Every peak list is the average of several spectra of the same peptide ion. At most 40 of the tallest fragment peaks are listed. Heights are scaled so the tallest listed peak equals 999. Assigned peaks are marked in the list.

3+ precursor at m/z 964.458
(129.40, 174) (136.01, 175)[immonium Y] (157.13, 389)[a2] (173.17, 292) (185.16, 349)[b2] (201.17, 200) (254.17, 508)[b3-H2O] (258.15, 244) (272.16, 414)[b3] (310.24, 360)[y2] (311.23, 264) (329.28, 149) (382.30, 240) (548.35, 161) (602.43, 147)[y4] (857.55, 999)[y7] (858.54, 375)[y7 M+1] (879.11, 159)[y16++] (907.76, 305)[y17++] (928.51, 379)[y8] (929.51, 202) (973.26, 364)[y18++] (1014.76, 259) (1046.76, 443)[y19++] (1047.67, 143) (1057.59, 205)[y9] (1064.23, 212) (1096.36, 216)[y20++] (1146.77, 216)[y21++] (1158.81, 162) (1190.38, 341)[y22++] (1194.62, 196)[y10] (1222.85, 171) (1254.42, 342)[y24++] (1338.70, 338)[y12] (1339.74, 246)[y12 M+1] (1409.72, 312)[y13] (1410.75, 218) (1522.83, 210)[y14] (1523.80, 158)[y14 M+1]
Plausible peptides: {"ALSLGASTVM[+15.9949]MGSFLAGSHEAPGTYEYK": "80%", "ALSLGASTVMM[+15.9949]GSFLAGSHEAPGTYEYK": "20%"}
The site of the modification is ambiguous.

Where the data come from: Organism of origin: Zea mays. Fragmented using HCD. Fragment tolerance: 0.5 m/z.